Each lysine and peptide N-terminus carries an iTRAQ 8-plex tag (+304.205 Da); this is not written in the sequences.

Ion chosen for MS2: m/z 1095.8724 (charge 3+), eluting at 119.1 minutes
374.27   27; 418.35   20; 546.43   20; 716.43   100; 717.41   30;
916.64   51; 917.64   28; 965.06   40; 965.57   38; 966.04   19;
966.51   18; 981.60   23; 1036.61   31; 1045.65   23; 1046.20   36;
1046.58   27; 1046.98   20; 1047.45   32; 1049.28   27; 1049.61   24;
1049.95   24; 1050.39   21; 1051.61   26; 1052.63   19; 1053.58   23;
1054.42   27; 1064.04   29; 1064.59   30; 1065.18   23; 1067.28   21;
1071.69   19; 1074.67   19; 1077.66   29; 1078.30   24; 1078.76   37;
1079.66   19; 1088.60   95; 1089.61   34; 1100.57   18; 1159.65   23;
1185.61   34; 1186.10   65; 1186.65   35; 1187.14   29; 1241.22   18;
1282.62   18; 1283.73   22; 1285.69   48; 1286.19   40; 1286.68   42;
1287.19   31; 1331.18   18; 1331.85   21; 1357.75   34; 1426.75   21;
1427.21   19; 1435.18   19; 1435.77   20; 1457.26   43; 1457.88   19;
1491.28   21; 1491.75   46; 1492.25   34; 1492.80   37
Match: LQAALDNEAGGRPAMEPGN(+0.98)GSLDLGGDAAGR [40%]; alternatively another sequence or form [60%]
Measured neutral mass: 3284.595 Da
Ion assignments:
374.27   27 "y4"; 418.35   20 "b1"; 546.43   20 "b2"; 716.43   100 "y8"; 717.41   30 "y8 iso1";
916.64   51 "b6"; 917.64   28 "b6 iso1"; 965.06   40 "b16^2+"; 965.57   38 "?"; 966.04   19 "?";
966.51   18 "?"; 981.60   23 "?"; 1036.61   31 "?"; 1045.65   23 "?"; 1046.20   36 "?";
1046.58   27 "?"; 1046.98   20 "?"; 1047.45   32 "?"; 1049.28   27 "?"; 1049.61   24 "?";
1049.95   24 "?"; 1050.39   21 "?"; 1051.61   26 "?"; 1052.63   19 "?"; 1053.58   23 "?";
1054.42   27 "?"; 1064.04   29 "y23^2+"; 1064.59   30 "?"; 1065.18   23 "?"; 1067.28   21 "?";
1071.69   19 "?"; 1074.67   19 "?"; 1077.66   29 "?"; 1078.30   24 "?"; 1078.76   37 "?";
1079.66   19 "?"; 1088.60   95 "y12"; 1089.61   34 "y12 iso1"; 1100.57   18 "?"; 1159.65   23 "b8";
1185.61   34 "y25^2+"; 1186.10   65 "?"; 1186.65   35 "?"; 1187.14   29 "?"; 1241.22   18 "?";
1282.62   18 "?"; 1283.73   22 "?"; 1285.69   48 "b23^2+"; 1286.19   40 "?"; 1286.68   42 "?";
1287.19   31 "?"; 1331.18   18 "?"; 1331.85   21 "?"; 1357.75   34 "y15"; 1426.75   21 "?";
1427.21   19 "?"; 1435.18   19 "?"; 1435.77   20 "?"; 1457.26   43 "?"; 1457.88   19 "?";
1491.28   21 "?"; 1491.75   46 "?"; 1492.25   34 "b28^2+"; 1492.80   37 "?"

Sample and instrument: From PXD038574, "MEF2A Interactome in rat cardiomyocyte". Origin (species): Rattus norvegicus. Sample conditions: strain: Sprague Dawley; material: primary neonatal cardiomyocytes; treatment: anti-Flag immunoprecipitation; medium: DMEM/F12 with 10% fetal bovine serum; mixed conditions: 3 Flag-MEF2A transfected and 3 non-transfected control IPs. Digestion protease: trypsin. The instrument was Orbitrap Fusion, and the fragmentation method was CID. Fragment masses are of low resolution, good to about 0.5 m/z.